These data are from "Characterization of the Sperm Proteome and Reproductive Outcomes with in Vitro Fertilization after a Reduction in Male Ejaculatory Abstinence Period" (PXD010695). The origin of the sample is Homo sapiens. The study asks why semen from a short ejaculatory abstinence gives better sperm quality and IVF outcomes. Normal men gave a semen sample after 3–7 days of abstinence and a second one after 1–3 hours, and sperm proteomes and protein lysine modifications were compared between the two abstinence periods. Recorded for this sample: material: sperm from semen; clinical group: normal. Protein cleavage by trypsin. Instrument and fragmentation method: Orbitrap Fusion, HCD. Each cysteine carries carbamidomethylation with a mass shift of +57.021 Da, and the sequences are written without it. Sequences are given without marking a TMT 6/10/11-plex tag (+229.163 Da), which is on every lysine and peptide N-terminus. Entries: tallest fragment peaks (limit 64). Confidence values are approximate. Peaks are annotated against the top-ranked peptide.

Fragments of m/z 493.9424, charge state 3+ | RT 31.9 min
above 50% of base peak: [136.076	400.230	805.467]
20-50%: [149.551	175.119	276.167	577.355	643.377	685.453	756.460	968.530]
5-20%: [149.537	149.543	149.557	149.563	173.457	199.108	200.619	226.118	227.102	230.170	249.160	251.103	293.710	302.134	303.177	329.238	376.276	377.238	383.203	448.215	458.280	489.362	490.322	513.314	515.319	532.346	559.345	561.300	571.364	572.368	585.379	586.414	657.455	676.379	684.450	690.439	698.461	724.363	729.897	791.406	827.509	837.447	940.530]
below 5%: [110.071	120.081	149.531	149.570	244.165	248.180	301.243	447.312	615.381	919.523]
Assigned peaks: y1 +R 175.119; y2 +T 276.167; y4 +GD 448.215; y5 +I 561.300; y6 +Y 724.363; y7 +L 837.447; b1 +V 329.238; b2 +W 515.319; b3 +Q 643.377; b4 +L 756.460; b5 +Y 919.523; a1 301.243; a3 615.381; imm Y 136.076; tag ion 230.170
Peptide call: VWQLYIGDTR
P(correct): 99%
Mods: only the fixed ones | Chemical formula: C66[13C]4H107N16[15N]O18 | Bond coverage: 8 of 9 | Taxon: Homo sapiens